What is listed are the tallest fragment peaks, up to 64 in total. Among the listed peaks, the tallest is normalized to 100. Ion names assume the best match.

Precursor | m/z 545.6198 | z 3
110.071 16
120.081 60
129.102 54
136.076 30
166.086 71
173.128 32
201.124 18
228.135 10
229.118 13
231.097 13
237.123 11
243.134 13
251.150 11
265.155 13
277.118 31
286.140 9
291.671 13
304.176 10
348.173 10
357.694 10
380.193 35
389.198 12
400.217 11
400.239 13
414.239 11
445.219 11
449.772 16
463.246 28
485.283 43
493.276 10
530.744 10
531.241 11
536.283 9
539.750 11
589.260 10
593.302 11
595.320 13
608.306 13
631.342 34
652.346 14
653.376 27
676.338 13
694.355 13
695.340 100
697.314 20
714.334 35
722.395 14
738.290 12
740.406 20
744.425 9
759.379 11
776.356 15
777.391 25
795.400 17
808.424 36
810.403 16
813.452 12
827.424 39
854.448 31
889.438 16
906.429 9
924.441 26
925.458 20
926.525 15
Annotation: 493.276 -> y4, 608.306 -> y5, 695.340 -> y6, 348.173 -> y6^2, 808.424 -> y7, 714.334 -> b7, 827.424 -> b8, 129.102 -> y1-H2O, 631.342 -> y6-CH4SO, 744.425 -> y7-CH4SO, 697.314 -> b7-NH3, 810.403 -> b8-NH3
Putative peptide: GDKEIGNIISDAM[Oxidation]KK
Estimated confidence: fairly high, 90%
Mods: oxidation on M13
Precursor mass error: +1.9 ppm
Explained intensity: 28%
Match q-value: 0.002
From protein: 60 kDa heat shock protein, mitochondrial (HSPD1, P10809)
Measured neutral mass: 1633.838 Da
Probably mixed in: HLSPTGTTEF (2+), giving 166.086 -> y1, 251.150 -> b2, 536.283 -> b5, 593.302 -> b6, 694.355 -> b7, 795.400 -> b8, 924.441 -> b9

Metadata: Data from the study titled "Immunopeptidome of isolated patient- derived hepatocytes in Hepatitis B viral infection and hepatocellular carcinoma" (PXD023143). In terms of species, the sample is from Homo sapiens. No protease digestion was performed before the peptides were measured. MS2 spectra: HCD, acquired on Orbitrap Fusion Lumos.